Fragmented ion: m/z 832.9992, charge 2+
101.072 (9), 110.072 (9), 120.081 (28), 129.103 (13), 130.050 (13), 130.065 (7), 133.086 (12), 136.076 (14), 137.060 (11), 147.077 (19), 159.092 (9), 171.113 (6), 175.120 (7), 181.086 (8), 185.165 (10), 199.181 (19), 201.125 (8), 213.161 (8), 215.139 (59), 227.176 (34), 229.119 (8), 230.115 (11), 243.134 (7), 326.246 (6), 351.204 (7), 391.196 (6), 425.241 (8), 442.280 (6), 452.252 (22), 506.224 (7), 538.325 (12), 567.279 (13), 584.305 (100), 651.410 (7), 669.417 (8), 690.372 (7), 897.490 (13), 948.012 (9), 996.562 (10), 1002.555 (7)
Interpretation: ILVETIVSLLPPEKN
Match confidence: fairly confident, 85%
Calculated mass: 1663.9760 Da
Share of listed intensity explained: 42%
Backbone bonds with an ion: 5 of 14
Cleavage: one end was not made by the enzyme
Residues the ladder does not order: E4-I6, S8-L10, P11-N15
Ions assigned: 199.18 a2 | 227.18 b2 | 326.25 b3 | 452.25 int. PPEK | 538.33 b5-H2O | 567.28 y5-NH3 | 584.31 y5 | 651.41 b6-H2O | 669.42 b6 | 897.49 y8 | 996.56 y9

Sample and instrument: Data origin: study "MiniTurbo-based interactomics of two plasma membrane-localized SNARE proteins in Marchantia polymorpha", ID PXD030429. This one is from Marchantia polymorpha. The proteins underwent trypsin digestion. Instrument and fragmentation method: Q Exactive, HCD.